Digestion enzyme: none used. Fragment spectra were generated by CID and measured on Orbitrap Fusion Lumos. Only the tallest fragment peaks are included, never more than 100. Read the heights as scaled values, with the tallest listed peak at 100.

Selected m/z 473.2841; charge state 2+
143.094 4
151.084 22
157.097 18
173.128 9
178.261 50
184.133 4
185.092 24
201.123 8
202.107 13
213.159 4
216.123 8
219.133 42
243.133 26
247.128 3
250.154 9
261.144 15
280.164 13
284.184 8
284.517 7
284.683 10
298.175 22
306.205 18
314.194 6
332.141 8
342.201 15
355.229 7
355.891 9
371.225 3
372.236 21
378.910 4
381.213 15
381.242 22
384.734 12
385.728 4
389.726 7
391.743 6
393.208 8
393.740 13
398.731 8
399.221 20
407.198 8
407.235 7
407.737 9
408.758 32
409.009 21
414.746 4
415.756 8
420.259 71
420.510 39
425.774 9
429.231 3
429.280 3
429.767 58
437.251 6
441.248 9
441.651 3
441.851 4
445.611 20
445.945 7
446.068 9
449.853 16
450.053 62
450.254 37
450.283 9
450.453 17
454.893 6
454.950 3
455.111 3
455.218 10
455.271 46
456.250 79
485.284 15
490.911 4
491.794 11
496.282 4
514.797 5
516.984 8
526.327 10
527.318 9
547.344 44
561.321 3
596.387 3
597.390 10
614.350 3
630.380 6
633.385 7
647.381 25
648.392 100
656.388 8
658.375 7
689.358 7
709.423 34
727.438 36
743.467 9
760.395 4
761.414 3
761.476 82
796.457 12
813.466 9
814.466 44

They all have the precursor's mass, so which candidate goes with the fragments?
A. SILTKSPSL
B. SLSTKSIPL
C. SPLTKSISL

(C)

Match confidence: 99%
Peak assignments: a2 (157.097) | b2 (185.092) | y2-H2O (201.123) | y2 (219.133) | b3-H2O (280.164) | b3 (298.175) | a4 (371.225) | y7-H2O²⁺ (372.236) | b4-H2O (381.213) | y7²⁺ (381.242) | b8-H2O²⁺ (398.731) | b4 (399.221) | b8²⁺ (407.737) | y8²⁺ (429.767) | b5 (527.318) | y5 (547.344) | b6 (614.350) | y6-H2O (630.380) | y6 (648.392) | b7-H2O (709.423) | b7 (727.438) | y7-H2O (743.467) | y7 (761.476) | b8-H2O (796.457) | b8 (814.466)